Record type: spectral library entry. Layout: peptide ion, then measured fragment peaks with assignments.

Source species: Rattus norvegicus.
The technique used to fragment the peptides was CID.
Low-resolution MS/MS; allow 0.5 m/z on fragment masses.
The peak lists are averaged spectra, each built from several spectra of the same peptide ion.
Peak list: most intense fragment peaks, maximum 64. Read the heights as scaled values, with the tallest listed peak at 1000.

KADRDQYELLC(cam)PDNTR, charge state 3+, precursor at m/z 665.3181
* 320.4, 49
* 372.6, 54
* 381.7, 118 y6 2+
* 390.3, 88 y3
* 393.2, 65
* 454.2, 58 b4-NH3
* 495.1, 65
* 503.9, 125 b8 2+
* 505.2, 50 y4
* 538.4, 66
* 546.5, 60
* 550.6, 63
* 551.7, 146 b9-H2O 2+ or b9-NH3 2+
* 552.4, 52
* 556.8, 92
* 558.4, 53
* 559.4, 68 y9 2+
* 560.5, 477 b9 2+
* 568.4, 77
* 584.0, 88
* 586.4, 86 b5
* 600.6, 56
* 602.3, 1000 y5
* 603.3, 255 y5 13C
* 608.1, 133 b10-H2O 2+
* 609.0, 47
* 617.0, 873 b10 2+
* 618.0, 166
* 621.4, 315
* 622.5, 48
* 629.3, 74
* 630.2, 52
* 631.5, 72
* 638.3, 48
* 640.5, 190
* 643.5, 48
* 645.0, 168
* 647.1, 367
* 648.1, 240
* 649.2, 64
* 652.7, 73
* 653.0, 86
* 653.7, 76
* 655.7, 308
* 656.6, 375
* 688.1, 106 b11-H2O 2+
* 697.0, 580 b11 2+
* 697.5, 143
* 745.4, 55
* 762.3, 717 y6
* 763.3, 184 y6 13C
* 803.1, 70 b13 2+
* 834.8, 56
* 840.6, 68 y13 2+
* 875.4, 236 y7
* 876.4, 79 y7 13C
* 898.0, 48 y14 2+
* 933.7, 229 y15 2+
* 934.5, 76
* 988.5, 83 y8
* 1006.4, 54 b8
* 1008.6, 50
* 1119.5, 71 b9
* 1232.6, 70 b10
Reliability: very strong, 99%

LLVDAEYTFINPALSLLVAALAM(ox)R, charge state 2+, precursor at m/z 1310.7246
* 506.4, 198
* 577.5, 123
* 648.3, 392 y6
* 747.5, 176 y7
* 860.6, 126 y8
* 1034.6, 170
* 1052.5, 155 b9
* 1053.3, 106 b9 13C
* 1060.4, 468 y10
* 1061.6, 142 y10 13C
* 1147.7, 164
* 1165.5, 419 b10
* 1166.4, 120 b10 13C
* 1181.7, 116
* 1195.3, 136
* 1196.5, 123
* 1197.8, 124 y22 2+
* 1218.0, 167
* 1226.7, 220
* 1228.6, 130
* 1231.9, 206
* 1232.9, 122
* 1234.7, 109
* 1239.7, 105
* 1250.2, 124
* 1261.8, 154
* 1263.4, 118
* 1266.3, 134
* 1270.9, 116
* 1277.6, 253
* 1279.4, 726 b11
* 1280.5, 220 b11 13C
* 1281.4, 188
* 1283.3, 111
* 1287.0, 119
* 1288.1, 422
* 1288.9, 575
* 1289.9, 123
* 1290.9, 281
* 1292.2, 602
* 1293.4, 334
* 1294.5, 123
* 1341.6, 891 y13
* 1342.6, 351 y13 13C
* 1365.7, 405
* 1366.7, 209
* 1455.7, 1000 y14
* 1456.8, 518 y14 13C
* 1457.6, 131
* 1468.7, 115
* 1481.0, 114
* 1525.8, 177
* 1542.4, 138
* 1560.7, 119 b14
* 1568.7, 303 y15
* 1569.7, 257 y15 13C
* 1599.3, 138
* 1625.4, 143
* 1715.7, 193 y16
* 1716.8, 205 y16 13C
* 1816.9, 125 y17
* 1818.3, 191
* 1973.0, 191 b18
* 1973.9, 162 b18 13C
Reliability: very strong, 99%

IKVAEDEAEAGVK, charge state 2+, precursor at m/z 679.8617
* 242.1, 85 b2
* 256.2, 45
* 327.1, 47
* 341.3, 122 b3
* 374.3, 108 y4
* 412.3, 45 b4
* 456.3, 34
* 503.4, 46 y5
* 541.4, 102 b5
* 542.3, 38 b5 13C
* 543.3, 49
* 558.0, 62
* 571.6, 33
* 574.2, 89 y6
* 615.5, 45
* 621.6, 68
* 623.3, 302 y12 2+
* 624.6, 48
* 626.2, 74
* 628.4, 45 a6
* 629.2, 39
* 644.4, 75
* 647.6, 53
* 648.6, 62
* 652.4, 40
* 654.5, 37
* 656.3, 153 b6
* 657.5, 123
* 658.4, 69
* 661.0, 89
* 661.7, 170
* 662.4, 138
* 663.6, 73
* 665.1, 37
* 667.4, 164
* 667.8, 52
* 670.0, 323
* 671.1, 327 parent-H2O 2+
* 672.1, 189
* 672.9, 65
* 703.4, 180 y7
* 704.5, 54 y7 13C
* 785.4, 38 b7
* 818.4, 270 y8
* 819.4, 106 y8 13C
* 820.6, 35
* 824.9, 53
* 856.5, 45 b8
* 930.5, 37 y9-NH3
* 944.7, 33
* 947.4, 225 y9
* 948.3, 84 y9 13C
* 985.4, 118 b9
* 986.4, 65 b9 13C
* 1018.3, 627 y10
* 1019.4, 282 y10 13C
* 1020.4, 50
* 1056.4, 47 b10
* 1113.5, 33 b11
* 1117.4, 1000 y11
* 1118.4, 446 y11 13C
* 1119.6, 101
* 1212.5, 103 b12
* 1213.5, 62 b12 13C
Reliability: very strong, 99%